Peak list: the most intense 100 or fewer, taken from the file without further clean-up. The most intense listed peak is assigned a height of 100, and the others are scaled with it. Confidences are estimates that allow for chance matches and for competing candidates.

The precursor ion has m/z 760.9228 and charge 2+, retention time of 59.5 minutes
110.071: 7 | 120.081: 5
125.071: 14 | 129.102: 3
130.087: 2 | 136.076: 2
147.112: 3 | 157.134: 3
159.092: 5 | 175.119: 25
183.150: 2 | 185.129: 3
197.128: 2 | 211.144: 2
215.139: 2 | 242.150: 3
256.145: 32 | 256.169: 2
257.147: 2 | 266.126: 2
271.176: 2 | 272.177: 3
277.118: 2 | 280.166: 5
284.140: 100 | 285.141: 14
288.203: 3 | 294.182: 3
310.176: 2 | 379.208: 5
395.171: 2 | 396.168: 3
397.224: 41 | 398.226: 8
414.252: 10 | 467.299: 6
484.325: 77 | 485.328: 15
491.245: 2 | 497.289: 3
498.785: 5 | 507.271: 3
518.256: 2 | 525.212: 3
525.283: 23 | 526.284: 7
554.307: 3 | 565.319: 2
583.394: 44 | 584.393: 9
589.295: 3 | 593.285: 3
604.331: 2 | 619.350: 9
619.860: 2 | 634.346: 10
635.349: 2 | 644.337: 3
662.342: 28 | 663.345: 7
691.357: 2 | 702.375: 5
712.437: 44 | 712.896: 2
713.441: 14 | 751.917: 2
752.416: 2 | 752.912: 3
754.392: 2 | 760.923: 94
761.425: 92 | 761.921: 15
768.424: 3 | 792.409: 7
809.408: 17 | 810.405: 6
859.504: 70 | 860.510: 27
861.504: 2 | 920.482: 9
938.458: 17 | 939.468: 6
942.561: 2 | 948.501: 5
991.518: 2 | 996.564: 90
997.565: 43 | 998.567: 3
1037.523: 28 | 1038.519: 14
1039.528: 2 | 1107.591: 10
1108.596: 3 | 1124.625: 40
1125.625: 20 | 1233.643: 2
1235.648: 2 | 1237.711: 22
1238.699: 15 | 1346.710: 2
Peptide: PWLQHFEVPVLR, almost certain
Modifications: none | Formula: C74H109N19O16 | Monoisotopic mass: 1519.8300 Da | Precursor mass error: +0.7 ppm | Explained intensity: 88% | Cleavages seen: 9 of 11 | Protein: Cystatin-F (CST7, O76096) | Location: 132-143 | Neutral mass: 1519.831 Da | Residues the ladder does not order: P1-W2, P9-V10
Annotated peaks: 284.140 b2, 760.923 p++, 761.425 p++ isotope, 996.564 y8, 484.325 y4, 859.504 y7, 583.394 y5, 712.437 y6, 997.565 y8 isotope, 397.224 b3, 1124.625 y9, 256.145 a2, 662.342 b5, 1037.523 b8, 860.510 y7 isotope, 175.119 y1, 525.283 b4, 1237.711 y10, 1125.625 y9 isotope, 809.408 b6, 938.458 b7, 485.328 y4 isotope, 761.921 p++ 2nd isotope, 713.441 y6 isotope, 285.141 b2 isotope, 1038.519 b8 isotope, 634.346 a5, 1107.591 y9-NH3, 584.393 y5 isotope, 398.226 b3 isotope, 526.284 b4 isotope, 663.345 b5 isotope, 110.071 imm. H, 467.299 y4-NH3, 939.468 b7 isotope, 810.405 b6 isotope, 498.785 y8++, 159.092 imm. W, 120.081 imm. F, 379.208 int. LQH, 242.150 int. LQ, 1108.596 y9-NH3 isotope, 497.289 a4, 554.307 y9-NH3++, 752.912 p-NH3++ isotope, 507.271 b4-H2O, 288.203 y2, 644.337 b5-H2O, 998.567 y8 2nd isotope, 271.176 y2-NH3, 752.416 p-NH3++, 257.147 a2 isotope, 266.126 b2-H2O, 751.917 p-H2O++, 1233.643 b10, 635.349 a5 isotope, 1039.528 b8 2nd isotope, 197.128 int. VP, 277.118 int. FE

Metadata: Taxonomy: Homo sapiens. Fragmentation mode: HCD.